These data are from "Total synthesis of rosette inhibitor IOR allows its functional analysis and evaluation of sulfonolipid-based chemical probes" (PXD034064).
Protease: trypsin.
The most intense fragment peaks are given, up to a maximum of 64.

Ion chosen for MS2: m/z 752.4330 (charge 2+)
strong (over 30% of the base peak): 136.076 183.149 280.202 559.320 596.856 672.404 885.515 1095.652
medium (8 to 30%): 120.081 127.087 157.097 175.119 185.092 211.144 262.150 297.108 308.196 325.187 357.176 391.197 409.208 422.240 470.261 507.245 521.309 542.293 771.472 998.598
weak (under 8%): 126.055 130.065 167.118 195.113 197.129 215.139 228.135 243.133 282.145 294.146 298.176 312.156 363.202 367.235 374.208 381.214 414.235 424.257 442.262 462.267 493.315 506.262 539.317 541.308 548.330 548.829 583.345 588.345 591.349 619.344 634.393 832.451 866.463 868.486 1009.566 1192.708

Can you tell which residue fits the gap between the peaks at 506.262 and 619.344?
The difference is 113.082, which corresponds to leucine or isoleucine (L/I), residue mass 113.084.

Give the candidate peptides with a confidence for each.
(pyro)-QISPPINVLPSLSR
Certainty: almost certain, 99%
Alternative assignments: none close

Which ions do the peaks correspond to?
157.10 -> internal-SP-CO, 167.12 -> internal-PP-CO, 175.12 -> y1, 183.15 -> internal-PI-CO, 185.09 -> internal-SP, 195.11 -> internal-PP, 197.13 -> a2, 211.14 -> internal-PI, 228.14 -> internal-IN, 262.15 -> y2, 282.15 -> internal-SPP, 294.15 -> b3-H2O, 298.18 -> internal-ISP, 308.20 -> internal-PPI, 312.16 -> b3, 325.19 -> internal-PIN, 381.21 -> a4, 391.20 -> b4-H2O, 409.21 -> b4, 422.24 -> internal-PPIN, 424.26 -> internal-PINV, 462.27 -> y4, 506.26 -> b5, 521.31 -> internal-PPINV, 541.31 -> y5-H2O, 542.29 -> y5-NH3, 548.33 -> y10(2+), 548.83 -> y10(2+)+i, 559.32 -> y5, 588.35 -> y11-NH3(2+), 591.35 -> a6, 596.86 -> y11(2+), 619.34 -> b6, 634.39 -> internal-PPINVL, 672.40 -> y6, 771.47 -> y7, 832.45 -> b8, 868.49 -> y8-NH3, 885.52 -> y8, 998.60 -> y9, 1095.65 -> y10, 1192.71 -> y11

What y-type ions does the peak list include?
y1, y2, y4, y5, y6, y7, y8, y9, y10 and y11.